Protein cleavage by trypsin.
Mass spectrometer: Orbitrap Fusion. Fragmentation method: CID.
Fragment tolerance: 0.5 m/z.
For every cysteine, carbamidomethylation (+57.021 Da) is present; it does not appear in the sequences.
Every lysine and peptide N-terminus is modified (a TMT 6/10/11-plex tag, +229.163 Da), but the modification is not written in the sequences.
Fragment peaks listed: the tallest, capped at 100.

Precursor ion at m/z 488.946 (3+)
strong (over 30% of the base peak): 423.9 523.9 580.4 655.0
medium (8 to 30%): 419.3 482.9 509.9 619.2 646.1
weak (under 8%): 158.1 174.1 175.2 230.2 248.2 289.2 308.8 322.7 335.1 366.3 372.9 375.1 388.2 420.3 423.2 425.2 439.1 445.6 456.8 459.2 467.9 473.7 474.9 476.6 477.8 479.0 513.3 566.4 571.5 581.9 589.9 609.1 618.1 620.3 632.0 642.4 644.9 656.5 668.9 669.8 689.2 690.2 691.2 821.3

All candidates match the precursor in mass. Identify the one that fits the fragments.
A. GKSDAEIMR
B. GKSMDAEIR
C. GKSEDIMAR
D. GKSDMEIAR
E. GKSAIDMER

GKSDAEIMR, labeled A. Matched b and y fragment ions: 13 for A, 7 for B, 7 for C, 9 for D and 7 for E.

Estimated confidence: almost certain, 99%
Peak identities:
y1	175.2
y2-NH3	289.2
y3	419.3
y3 M+1	420.3
b4^2	423.9
b5^2	459.2
precursor-H2O^3	482.9
b6^2	523.9
b7^2	580.4
y5	619.2
y5 M+1	620.3
b8^2	646.1